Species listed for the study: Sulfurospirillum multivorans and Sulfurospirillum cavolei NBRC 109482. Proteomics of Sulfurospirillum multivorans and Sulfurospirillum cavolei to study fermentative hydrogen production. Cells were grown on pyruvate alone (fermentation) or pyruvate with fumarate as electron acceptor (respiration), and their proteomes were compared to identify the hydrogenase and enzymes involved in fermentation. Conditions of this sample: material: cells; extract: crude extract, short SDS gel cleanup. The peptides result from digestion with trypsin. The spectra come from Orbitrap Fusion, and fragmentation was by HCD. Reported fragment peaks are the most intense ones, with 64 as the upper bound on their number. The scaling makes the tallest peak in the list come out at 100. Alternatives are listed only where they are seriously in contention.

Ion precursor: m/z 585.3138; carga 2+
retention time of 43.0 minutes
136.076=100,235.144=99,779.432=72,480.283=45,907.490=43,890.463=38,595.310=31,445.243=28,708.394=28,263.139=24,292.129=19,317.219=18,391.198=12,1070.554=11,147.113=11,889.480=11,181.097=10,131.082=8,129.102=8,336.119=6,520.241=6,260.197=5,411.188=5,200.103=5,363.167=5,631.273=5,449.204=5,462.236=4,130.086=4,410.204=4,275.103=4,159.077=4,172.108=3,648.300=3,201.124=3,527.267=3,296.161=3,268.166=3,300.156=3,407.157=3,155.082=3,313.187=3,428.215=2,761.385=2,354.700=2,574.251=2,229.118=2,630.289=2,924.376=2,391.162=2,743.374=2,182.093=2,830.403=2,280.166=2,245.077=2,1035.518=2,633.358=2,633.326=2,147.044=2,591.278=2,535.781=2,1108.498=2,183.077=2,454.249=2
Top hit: VYQAIDYGLK
Assignment confidence: 0.99
Other candidates: n/a
Formula: C55H84N12O16
Monoisotopic mass: 1168.6128 Da
Intensity explained: 87%
Cleavages seen: 9 of 9
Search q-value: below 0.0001
Organism: Sulfurospirillum multivorans
Precursor neutral mass: 1168.613 Da
Order not fixed by the main ion series: none
Peak identities:
- 147.113: y(1)
- 260.197: y(2)
- 317.219: y(3)
- 480.283: y(4)
- 595.310: y(5)
- 708.394: y(6)
- 354.700: y(6) 2+
- 779.432: y(7)
- 907.490: y(8)
- 454.249: y(8) 2+
- 1070.554: y(9)
- 535.781: y(9) 2+
- 263.139: b(2)
- 391.198: b(3)
- 462.236: b(4)
- 129.102: y(1)-H2O
- 130.086: y(1)-NH3
- 889.480: y(8)-H2O
- 890.463: y(8)-NH3
- 445.243: y(8)-H2O 2+
- 527.267: y(9)-NH3 2+
- 235.144: a(2)
- 172.108: int. QA-CO
- 200.103: int. QA
- 201.124: int. ID-CO
- 229.118: int. ID
- 292.129: int. YQ
- 300.156: int. AID
- 313.187: int. QAI
- 336.119: int. DYG
- 363.167: int. YQA
- 428.215: int. QAID
- 449.204: int. IDYG
- 136.076: imm Y